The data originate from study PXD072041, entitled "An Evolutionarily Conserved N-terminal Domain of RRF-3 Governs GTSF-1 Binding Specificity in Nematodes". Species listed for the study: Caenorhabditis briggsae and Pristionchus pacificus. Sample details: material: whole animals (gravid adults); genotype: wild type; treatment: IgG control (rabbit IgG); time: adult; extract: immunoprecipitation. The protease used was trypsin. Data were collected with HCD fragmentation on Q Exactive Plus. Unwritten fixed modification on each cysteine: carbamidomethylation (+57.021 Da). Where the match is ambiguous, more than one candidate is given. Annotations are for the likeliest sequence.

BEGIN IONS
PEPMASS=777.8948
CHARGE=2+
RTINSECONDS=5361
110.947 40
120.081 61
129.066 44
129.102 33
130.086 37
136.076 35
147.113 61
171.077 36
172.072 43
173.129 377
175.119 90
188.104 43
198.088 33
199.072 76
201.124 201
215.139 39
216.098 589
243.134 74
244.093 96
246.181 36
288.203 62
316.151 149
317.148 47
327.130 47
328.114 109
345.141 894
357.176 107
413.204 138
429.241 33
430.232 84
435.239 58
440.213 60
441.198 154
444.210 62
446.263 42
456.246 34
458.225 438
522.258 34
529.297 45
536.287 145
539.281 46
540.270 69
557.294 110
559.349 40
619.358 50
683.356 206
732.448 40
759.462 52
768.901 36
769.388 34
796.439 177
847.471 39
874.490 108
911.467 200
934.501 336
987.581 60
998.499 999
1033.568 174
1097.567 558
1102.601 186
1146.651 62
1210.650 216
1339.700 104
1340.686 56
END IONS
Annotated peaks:
  998.499 y8
  345.141 b3
  216.098 b2
  1097.567 y9
  458.225 b4
  934.501 y8-CH4SO
  1210.650 y10
  683.356 y5
  911.467 y7
  796.439 y6
  1033.568 y9-CH4SO
  441.198 b4-NH3
  316.151 internal-SDL
  536.287 y4
  557.294 b5
  328.114 b3-NH3
  357.176 internal-NEL
  1339.700 y11
  244.093 internal-NE
  175.119 y1
  430.232 a4
  199.072 b2-NH3
  243.134 internal-EL
  540.270 b5-NH3
  1146.651 y10-CH4SO
  288.203 y2
  120.081 imm F
  440.213 b4-H2O
  435.239 y3
  619.358 y5-CH4SO
  317.148 a3
  327.130 b3-H2O
  539.281 b5-H2O
  529.297 a5
  188.104 a2
  847.471 y7-CH4SO
  215.139 internal-EL-CO
  456.246 internal-NELV
  769.388 parent-NH3^2
  198.088 b2-H2O
Possible identities:
1. TNELVSDLFTM(ox)LR	99%
Chemical formula: C67H111N17O23S | Calculated monoisotopic mass: 1553.7759 Da | Error: -0.6 ppm | Intensity explained: 79% | Bond coverage: 11 of 12 | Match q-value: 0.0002 | Protein's organism: Pristionchus pacificus | Measured neutral mass: 1553.775 Da